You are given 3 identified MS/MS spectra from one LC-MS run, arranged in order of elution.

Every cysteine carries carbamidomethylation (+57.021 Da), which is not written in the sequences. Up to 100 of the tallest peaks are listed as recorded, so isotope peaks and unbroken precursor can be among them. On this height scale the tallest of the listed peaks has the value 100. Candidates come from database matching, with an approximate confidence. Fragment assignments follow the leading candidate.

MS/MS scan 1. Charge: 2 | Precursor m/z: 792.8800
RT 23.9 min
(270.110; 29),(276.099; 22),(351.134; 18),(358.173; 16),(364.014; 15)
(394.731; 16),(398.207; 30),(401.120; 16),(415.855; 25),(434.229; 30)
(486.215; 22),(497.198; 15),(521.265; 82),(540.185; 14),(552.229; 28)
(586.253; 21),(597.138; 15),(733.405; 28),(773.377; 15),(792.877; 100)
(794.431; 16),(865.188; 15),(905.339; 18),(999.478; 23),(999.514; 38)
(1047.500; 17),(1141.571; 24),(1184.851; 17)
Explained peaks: {"434.229": "y4", "521.265": "y5", "733.405": "y7", "999.514": "y9", "586.253": "b6", "497.198": "b5-H2O", "1047.500": "b10-NH3"}
First choice: EGEAQAHEIVSGTEK
Assignment confidence: 90%
Formula: C65H105N19O27 | Theoretical neutral mass: 1583.7427 Da

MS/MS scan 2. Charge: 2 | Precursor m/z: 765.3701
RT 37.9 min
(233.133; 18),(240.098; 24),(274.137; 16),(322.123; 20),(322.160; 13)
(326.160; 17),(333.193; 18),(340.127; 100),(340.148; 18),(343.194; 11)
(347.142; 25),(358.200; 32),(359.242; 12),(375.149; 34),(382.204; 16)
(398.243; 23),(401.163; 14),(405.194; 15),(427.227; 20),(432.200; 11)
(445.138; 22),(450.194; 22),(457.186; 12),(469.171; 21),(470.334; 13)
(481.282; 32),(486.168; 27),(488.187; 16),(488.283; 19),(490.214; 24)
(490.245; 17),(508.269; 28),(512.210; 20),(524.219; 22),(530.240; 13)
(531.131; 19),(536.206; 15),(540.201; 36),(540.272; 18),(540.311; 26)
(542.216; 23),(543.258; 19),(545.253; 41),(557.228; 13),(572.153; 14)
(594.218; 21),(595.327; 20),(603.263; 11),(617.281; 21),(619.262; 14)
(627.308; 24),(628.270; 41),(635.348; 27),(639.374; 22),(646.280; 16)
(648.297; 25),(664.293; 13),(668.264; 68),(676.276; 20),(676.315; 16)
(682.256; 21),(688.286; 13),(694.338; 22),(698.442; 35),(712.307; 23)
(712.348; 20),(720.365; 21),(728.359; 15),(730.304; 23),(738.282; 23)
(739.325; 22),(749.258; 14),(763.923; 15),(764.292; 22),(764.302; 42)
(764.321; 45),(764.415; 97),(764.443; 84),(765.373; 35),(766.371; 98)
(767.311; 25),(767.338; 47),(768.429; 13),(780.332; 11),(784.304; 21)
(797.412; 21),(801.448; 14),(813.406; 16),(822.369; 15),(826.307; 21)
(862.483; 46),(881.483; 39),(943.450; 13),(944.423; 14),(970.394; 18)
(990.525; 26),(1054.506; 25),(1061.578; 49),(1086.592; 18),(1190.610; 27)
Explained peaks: {"488.283": "y4", "635.348": "y5", "382.204": "y6++", "862.483": "y7", "990.525": "y8", "1061.578": "y9", "1190.610": "y10", "340.127": "b3", "469.171": "b4", "540.201": "b5", "668.264": "b6", "767.338": "b7", "512.210": "a5", "765.373": "parent++", "427.227": "AQVQ internal"}
First choice: DSHEAQVQFALER
Assignment confidence: 99%
Formula: C65H100N20O23 | Theoretical neutral mass: 1528.7270 Da

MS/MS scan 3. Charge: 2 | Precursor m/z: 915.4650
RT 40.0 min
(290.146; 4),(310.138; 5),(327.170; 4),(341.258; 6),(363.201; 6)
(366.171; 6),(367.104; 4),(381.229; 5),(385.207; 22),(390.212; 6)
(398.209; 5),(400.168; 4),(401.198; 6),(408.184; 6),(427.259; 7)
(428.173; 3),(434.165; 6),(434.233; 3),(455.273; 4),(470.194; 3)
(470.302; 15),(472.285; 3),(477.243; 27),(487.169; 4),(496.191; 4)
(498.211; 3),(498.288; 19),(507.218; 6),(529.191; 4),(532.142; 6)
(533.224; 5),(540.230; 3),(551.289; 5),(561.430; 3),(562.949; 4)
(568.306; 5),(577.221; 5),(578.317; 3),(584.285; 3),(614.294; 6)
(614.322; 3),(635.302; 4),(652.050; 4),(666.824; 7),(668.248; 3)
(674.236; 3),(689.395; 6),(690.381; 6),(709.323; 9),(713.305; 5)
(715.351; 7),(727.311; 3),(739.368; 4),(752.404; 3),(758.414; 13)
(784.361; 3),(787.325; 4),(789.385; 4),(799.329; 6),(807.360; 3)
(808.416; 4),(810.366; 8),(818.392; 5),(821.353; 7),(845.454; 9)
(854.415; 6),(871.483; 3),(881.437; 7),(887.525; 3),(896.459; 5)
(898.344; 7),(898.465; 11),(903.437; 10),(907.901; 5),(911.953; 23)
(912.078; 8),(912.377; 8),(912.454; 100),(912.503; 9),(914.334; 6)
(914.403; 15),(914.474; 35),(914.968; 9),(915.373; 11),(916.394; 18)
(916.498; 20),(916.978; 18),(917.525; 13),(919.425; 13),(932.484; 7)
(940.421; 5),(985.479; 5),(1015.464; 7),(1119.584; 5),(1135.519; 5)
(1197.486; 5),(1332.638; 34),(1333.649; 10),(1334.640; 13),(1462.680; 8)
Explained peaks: {"390.212": "y3", "758.414": "y7", "845.454": "y8", "932.484": "y9", "1332.638": "y13", "666.824": "y13++", "498.288": "b5", "898.465": "b9", "985.479": "b10", "1333.649": "y13 M+1"}
First choice: IAALEPESSSSPISATNR
Assignment confidence: 90%
Formula: C76H128N22O30 | Theoretical neutral mass: 1828.9167 Da

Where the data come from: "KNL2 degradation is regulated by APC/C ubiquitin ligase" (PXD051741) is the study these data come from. Species of origin: Arabidopsis thaliana. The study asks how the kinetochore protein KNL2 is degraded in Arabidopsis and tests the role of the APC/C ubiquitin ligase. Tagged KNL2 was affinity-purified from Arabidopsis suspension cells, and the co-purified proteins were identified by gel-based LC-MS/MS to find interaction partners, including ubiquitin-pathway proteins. The sample: extract: IgG bead affinity purification, in-gel tryptic digest. The sample was digested using trypsin. Note that the instrument was maXis.